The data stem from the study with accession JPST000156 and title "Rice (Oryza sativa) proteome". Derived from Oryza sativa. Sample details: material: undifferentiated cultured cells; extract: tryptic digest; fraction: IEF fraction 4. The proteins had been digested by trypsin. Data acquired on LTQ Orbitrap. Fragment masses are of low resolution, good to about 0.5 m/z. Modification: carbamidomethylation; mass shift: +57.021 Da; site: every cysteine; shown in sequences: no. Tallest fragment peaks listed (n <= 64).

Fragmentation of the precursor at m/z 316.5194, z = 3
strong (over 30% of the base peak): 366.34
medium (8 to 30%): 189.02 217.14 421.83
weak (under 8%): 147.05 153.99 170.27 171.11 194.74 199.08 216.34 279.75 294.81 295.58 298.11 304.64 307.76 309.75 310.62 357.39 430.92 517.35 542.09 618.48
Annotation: 194.74 = y3++ | 517.35 = y4 | 309.75 = y5++ | 366.34 = y6++ | 430.92 = y7++ | 217.14 = b2 | 216.34 = b4++ | 357.39 = y6-H2O++ | 421.83 = y7-H2O++ | 189.02 = a2
Proposed peptide: SELTELKK
Probability: 0.99
Calculated mass: 946.5335 Da | Precursor mass error: +3.0 ppm | Matched intensity: 87% | Bonds covered: 5 of 7 | Species: Oryza sativa | Observed mass: 946.536 Da